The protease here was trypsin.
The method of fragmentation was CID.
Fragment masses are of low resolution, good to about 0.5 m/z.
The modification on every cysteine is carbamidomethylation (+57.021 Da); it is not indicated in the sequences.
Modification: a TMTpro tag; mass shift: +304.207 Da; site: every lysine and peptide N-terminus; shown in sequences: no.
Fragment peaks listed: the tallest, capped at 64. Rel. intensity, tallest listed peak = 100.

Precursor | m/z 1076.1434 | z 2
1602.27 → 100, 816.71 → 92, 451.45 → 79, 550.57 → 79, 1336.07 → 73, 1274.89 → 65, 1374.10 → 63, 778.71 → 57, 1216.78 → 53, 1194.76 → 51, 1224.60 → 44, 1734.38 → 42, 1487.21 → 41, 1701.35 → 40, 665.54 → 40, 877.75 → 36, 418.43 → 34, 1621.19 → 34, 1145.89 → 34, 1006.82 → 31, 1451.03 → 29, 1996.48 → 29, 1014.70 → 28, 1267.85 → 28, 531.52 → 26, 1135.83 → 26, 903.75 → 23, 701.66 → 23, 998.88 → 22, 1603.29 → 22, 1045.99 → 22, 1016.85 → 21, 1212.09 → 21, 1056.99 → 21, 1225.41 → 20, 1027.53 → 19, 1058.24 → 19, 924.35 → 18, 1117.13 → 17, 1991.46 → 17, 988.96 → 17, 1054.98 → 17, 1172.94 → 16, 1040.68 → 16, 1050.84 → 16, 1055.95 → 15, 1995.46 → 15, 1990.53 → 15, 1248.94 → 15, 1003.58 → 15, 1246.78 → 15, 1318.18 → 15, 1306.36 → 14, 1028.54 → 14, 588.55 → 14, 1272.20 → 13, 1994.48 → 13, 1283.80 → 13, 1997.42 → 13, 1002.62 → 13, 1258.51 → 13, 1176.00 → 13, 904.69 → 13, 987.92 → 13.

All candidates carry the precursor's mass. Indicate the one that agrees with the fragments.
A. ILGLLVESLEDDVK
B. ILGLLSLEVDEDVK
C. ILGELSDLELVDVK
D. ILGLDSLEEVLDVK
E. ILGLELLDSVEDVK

D, sequence ILGLDSLEEVLDVK.

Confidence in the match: high
Annotation:
| m/z | ion |
|---|---|
| 451.45 | y1 +K |
| 550.57 | y2 +V |
| 665.54 | y3 +D |
| 778.71 | y4 +L |
| 877.75 | y5 +V |
| 1006.82 | y6 +E |
| 1135.83 | y7 +E |
| 1248.94 | y8 +L |
| 1336.07 | y9 +S |
| 1451.03 | y10 +D |
| 1621.19 | y12 +GL |
| 1734.38 | y13 +L |
| 418.43 | b1 +I |
| 531.52 | b2 +L |
| 588.55 | b3 +G |
| 701.66 | b4 +L |
| 816.71 | b5 +D |
| 903.75 | b6 +S |
| 1016.85 | b7 +L |
| 1145.89 | b8 +E |
| 1274.89 | b9 +E |
| 1374.10 | b10 +V |
| 1487.21 | b11 +L |
| 1602.27 | b12 +D |
| 1701.35 | b13 +V |
| 998.88 | b7-H2O |
| 904.69 | b6 isotope |
| 1603.29 | b12 isotope |